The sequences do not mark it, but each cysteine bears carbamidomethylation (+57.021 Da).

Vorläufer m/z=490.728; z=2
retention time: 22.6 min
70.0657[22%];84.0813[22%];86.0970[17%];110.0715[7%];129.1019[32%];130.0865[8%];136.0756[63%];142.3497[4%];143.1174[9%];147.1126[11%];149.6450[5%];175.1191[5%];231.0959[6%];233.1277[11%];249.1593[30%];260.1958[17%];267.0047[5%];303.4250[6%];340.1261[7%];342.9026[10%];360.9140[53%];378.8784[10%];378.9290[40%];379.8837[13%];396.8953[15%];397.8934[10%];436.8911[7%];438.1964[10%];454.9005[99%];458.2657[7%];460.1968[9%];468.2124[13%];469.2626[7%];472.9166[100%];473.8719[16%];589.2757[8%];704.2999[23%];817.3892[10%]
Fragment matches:
- y1, 147.1126
- y5, 589.2757
- y6, 704.2999
- y7, 817.3892
- y1-H2O, 129.1019
- y1-NH3, 130.0865
- a2, 249.1593
- int DSH, 340.1261
- immonium K-NH3, 84.0813
- immonium L/I, 86.0970
- immonium H, 110.0715
- immonium Y, 136.0756
Peptide call: YLDSHMSK (confidence 0.99)
Modifications: none
Chemical formula: C42H65N11O14S
Monoisotopic mass: 979.4433 Da
From protein: Squalene-hopene cyclase (BATR1942_08330, A0ABM5LXG9)
Precursor neutral mass: 979.441 Da
Order not fixed by the main ion series: S4-S7

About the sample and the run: The sample comes from Bacillus atrophaeus ATCC 9372. Conditions of this sample: strain: ATCC 9372; material: spores; extract: SDS-PAGE single band, trypsin digest. Digest: trypsin. The instrument in this experiment was Q Exactive HF.